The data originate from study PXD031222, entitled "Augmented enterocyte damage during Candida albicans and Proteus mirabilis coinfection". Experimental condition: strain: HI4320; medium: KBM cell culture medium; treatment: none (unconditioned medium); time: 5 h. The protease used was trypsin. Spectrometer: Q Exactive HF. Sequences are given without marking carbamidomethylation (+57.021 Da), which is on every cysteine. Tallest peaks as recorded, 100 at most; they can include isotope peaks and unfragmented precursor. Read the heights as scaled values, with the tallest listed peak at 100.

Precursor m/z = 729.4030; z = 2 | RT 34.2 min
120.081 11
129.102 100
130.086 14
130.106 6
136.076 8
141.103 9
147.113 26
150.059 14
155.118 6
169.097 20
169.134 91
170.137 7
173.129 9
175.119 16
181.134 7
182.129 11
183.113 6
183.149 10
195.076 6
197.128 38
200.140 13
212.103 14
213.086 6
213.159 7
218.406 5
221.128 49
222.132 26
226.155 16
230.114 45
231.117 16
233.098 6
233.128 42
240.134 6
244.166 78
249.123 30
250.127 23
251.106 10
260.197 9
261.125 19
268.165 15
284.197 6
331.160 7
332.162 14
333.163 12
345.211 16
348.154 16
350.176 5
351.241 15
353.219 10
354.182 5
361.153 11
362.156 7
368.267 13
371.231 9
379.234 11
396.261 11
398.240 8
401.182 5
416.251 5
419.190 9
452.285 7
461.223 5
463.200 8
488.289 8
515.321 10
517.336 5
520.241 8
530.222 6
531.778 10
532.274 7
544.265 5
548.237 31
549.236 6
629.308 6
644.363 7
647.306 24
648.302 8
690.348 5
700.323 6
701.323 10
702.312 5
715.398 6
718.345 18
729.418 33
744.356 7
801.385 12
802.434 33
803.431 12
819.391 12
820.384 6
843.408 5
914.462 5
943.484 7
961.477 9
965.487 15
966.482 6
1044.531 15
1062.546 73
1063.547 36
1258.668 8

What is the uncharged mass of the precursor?
In daltons, 1456.791, from (m/z − 1.00728) × 2.

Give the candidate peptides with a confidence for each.
KAPVPYSAEVATPK
Match probability: 99%

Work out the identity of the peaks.
147.113 (y1), 244.166 (y2), 345.211 (y3), 416.251 (y4), 515.321 (y5), 644.363 (y6), 715.398 (y7), 802.434 (y8), 965.487 (y9), 1062.546 (y10), 531.778 (y10^2), 1258.668 (y12), 200.140 (b2), 396.261 (b4), 943.484 (b9), 129.102 (y1-H2O), 130.086 (y1-NH3), 226.155 (y2-H2O), 398.240 (y4-H2O), 1044.531 (y10-H2O), 182.129 (b2-H2O), 183.113 (b2-NH3), 379.234 (b4-NH3), 368.267 (a4), 268.165 (internal APV), 348.154 (internal PYS), 419.190 (internal PYSA), 548.237 (internal PYSAE), 647.306 (internal PYSAEV), 136.076 (imm Y), 130.106 (y1-H2O M+1), 532.274 (y10^2 M+1), 549.236 (internal PYSAE M+1), 803.431 (y8 M+1), 966.482 (y9 M+1), 1063.547 (y10 M+1)

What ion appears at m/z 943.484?
For m/z 943.484, the assignment is b9: the first 9 residues (KAPVPYSAE), charge 1+.

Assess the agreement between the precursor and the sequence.
theoretical_mz=729.4036; error=-0.8 ppm.

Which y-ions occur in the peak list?
y1, y2, y3, y4, y5, y6, y7, y8, y9, y10 and y12.

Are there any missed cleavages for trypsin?
Yes, 1; the enzyme did not cut after K1.